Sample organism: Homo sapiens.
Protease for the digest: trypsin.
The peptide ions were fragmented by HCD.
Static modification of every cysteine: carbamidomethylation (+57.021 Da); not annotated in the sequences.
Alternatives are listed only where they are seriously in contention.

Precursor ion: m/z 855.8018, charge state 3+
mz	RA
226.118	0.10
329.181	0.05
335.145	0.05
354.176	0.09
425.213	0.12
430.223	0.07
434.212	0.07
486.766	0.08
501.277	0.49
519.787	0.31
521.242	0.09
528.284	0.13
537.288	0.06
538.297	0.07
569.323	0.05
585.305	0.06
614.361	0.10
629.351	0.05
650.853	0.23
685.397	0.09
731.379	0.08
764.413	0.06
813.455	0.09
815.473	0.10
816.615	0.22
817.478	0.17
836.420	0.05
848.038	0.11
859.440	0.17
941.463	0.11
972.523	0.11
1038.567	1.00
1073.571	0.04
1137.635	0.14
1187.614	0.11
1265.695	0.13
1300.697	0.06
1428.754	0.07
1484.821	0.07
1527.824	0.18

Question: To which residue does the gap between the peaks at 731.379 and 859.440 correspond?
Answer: That is a gap of 128.061, so it matches glutamine (Q) (residue mass 128.059).

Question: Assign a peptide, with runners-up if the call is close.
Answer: [Carbamyl]-PGHVSPLQLTNIQVPQQALPTQR, probability 99%

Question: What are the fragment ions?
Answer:
501.277 → y4
614.361 → y5
685.397 → y6
813.455 → y7
1038.567 → y9
519.787 → y9(2+)
1137.635 → y10
569.323 → y10(2+)
1265.695 → y11
335.145 → b3
434.212 → b4
521.242 → b5
731.379 → b7
859.440 → b8
430.223 → b8(2+)
972.523 → b9
486.766 → b9(2+)
1073.571 → b10
537.288 → b10(2+)
1187.614 → b11
1300.697 → b12
650.853 → b12(2+)
1428.754 → b13
1527.824 → b14
764.413 → b14(2+)
528.284 → b10-H2O(2+)
585.305 → b11-H2O(2+)
226.118 → internal PQ
329.181 → internal LTN
354.176 → internal PQQ
425.213 → internal PQQA
538.297 → internal PQQAL

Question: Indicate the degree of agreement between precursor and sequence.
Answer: The m/z calculates to 855.8014, so the error is +0.5 ppm.

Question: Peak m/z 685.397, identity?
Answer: The ion y6 gives the peak at m/z 685.397; it corresponds to the last 6 residues (ALPTQR), charge 1+.

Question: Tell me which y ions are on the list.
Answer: y4, y5, y6, y7, y9, y10 and y11.

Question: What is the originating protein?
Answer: MHC class II regulatory factor RFX1 (RFX1, P22670), residues 155 to 177.